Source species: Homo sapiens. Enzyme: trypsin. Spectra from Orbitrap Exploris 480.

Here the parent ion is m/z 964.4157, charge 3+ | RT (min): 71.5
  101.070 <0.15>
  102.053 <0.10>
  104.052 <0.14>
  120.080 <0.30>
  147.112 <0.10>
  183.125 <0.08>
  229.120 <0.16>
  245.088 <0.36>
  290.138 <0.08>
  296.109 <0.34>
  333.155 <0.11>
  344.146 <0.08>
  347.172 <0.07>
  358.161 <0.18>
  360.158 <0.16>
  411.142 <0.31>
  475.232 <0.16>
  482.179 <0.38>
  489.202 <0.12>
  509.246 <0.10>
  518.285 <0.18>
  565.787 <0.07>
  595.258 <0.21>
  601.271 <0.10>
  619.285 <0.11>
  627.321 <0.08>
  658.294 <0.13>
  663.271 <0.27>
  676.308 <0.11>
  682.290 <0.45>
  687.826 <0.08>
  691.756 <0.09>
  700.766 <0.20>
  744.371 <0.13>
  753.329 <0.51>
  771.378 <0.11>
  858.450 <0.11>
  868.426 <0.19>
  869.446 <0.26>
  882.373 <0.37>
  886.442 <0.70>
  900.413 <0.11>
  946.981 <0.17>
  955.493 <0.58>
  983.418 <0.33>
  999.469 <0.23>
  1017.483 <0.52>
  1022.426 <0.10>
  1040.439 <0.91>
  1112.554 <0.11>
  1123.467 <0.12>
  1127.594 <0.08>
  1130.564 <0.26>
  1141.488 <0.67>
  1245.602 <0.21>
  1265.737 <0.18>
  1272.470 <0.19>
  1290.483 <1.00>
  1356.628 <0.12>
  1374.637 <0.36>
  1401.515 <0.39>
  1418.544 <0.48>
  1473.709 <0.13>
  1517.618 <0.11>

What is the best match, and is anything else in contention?
AAFGQGSGPIMLDEVQC[Methylthio]TGTEASLADC[Methylthio]K - 99%

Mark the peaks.
mz,ion
101.070,Imm-Q
104.052,Imm-M
120.080,Imm-F
147.112,y1+
229.120,LD internal
296.109,y2+
333.155,FGQ internal
344.146,DEV internal
347.172,b4+
358.161,LDE internal
360.158,MLD internal
411.142,y3+
475.232,b5+
482.179,y4+
489.202,MLDE internal
595.258,y5+
601.271,b7-H2O+
619.285,b7+
658.294,b8-H2O+
676.308,b8+
682.290,y6+
700.766,y13-H2O++
753.329,y7+
858.450,a10+
868.426,b10-H2O+
882.373,y8+
886.442,b10+
983.418,y9+
999.469,b11-H2O+
1017.483,b11+
1022.426,y10-H2O+
1040.439,y10+
1112.554,b12-H2O+
1123.467,y11-H2O+
1130.564,b12+
1141.488,y11+
1245.602,b13+
1272.470,y12-H2O+
1290.483,y12+
1356.628,b14-H2O+
1374.637,b14+
1401.515,y13-NH3+
1418.544,y13+
1473.709,b15+
1517.618,y14+

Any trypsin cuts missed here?
None.

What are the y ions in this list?
y1, y2, y3, y4, y5, y6, y7, y8, y9, y10, y11, y12, y13 and y14.

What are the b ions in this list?
b4, b5, b7, b8, b10, b11, b12, b13, b14 and b15.

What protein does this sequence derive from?
Galectin-3-binding protein (LGALS3BP, Q08380), residues 77 to 104.